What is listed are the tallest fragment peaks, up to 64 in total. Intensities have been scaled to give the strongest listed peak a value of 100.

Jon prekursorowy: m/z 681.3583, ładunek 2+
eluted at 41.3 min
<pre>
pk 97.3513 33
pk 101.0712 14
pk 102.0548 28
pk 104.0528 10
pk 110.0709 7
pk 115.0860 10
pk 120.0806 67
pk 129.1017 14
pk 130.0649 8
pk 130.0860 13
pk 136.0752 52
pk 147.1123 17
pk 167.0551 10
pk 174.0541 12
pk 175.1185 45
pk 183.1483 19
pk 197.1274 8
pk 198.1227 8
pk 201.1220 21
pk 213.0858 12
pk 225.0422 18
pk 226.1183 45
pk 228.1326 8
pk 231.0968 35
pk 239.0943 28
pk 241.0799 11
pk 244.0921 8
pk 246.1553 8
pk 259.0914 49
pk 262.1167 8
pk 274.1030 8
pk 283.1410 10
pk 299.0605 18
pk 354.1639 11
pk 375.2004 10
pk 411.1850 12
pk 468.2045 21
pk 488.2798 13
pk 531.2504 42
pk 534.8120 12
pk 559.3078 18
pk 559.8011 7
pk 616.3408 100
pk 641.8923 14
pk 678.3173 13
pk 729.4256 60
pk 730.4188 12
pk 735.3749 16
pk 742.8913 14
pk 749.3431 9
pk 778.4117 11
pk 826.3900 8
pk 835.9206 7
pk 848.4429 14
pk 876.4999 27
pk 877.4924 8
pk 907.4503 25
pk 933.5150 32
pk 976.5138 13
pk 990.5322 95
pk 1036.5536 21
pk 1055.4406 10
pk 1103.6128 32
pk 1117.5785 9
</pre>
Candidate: EELGGFLGAELAR
How sure: almost certain, 99%
Competing matches: none
Modifications: none; Elemental formula: C60H96N16O20; Backbone bonds with an ion: 9 of 12; Precursor neutral mass: 1360.702 Da; Stretches of unproven order: G8-A9, E10-L11
Peak annotations:
<pre>
pk 97.3513 33 n/a
pk 101.0712 14 n/a
pk 102.0548 28 a1
pk 104.0528 10 n/a
pk 110.0709 7 n/a
pk 115.0860 10 n/a
pk 120.0806 67 F immonium
pk 129.1017 14 n/a
pk 130.0649 8 n/a
pk 130.0860 13 n/a
pk 136.0752 52 n/a
pk 147.1123 17 n/a
pk 167.0551 10 n/a
pk 174.0541 12 n/a
pk 175.1185 45 y1
pk 183.1483 19 n/a
pk 197.1274 8 n/a
pk 198.1227 8 n/a
pk 201.1220 21 n/a
pk 213.0858 12 n/a
pk 225.0422 18 n/a
pk 226.1183 45 n/a
pk 228.1326 8 internal LGG
pk 231.0968 35 a2
pk 239.0943 28 n/a
pk 241.0799 11 b2-H2O
pk 244.0921 8 n/a
pk 246.1553 8 y2
pk 259.0914 49 b2
pk 262.1167 8 internal GGF
pk 274.1030 8 n/a
pk 283.1410 10 n/a
pk 299.0605 18 n/a
pk 354.1639 11 b3-H2O
pk 375.2004 10 internal LGGF
pk 411.1850 12 b4-H2O
pk 468.2045 21 b5-H2O
pk 488.2798 13 y4
pk 531.2504 42 n/a
pk 534.8120 12 n/a
pk 559.3078 18 n/a
pk 559.8011 7 n/a
pk 616.3408 100 y6
pk 641.8923 14 n/a
pk 678.3173 13 n/a
pk 729.4256 60 y7
pk 730.4188 12 n/a
pk 735.3749 16 n/a
pk 742.8913 14 n/a
pk 749.3431 9 n/a
pk 778.4117 11 n/a
pk 826.3900 8 n/a
pk 835.9206 7 n/a
pk 848.4429 14 n/a
pk 876.4999 27 y8
pk 877.4924 8 n/a
pk 907.4503 25 n/a
pk 933.5150 32 y9
pk 976.5138 13 n/a
pk 990.5322 95 y10
pk 1036.5536 21 n/a
pk 1055.4406 10 n/a
pk 1103.6128 32 y11
pk 1117.5785 9 n/a
</pre>

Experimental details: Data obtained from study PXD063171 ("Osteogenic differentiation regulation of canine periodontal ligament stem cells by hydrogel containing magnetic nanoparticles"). Biological source: Canis lupus lupus. Conditions of this sample: material: periodontal ligament stem cells. Enzyme: trypsin. MS/MS acquired on Q Exactive.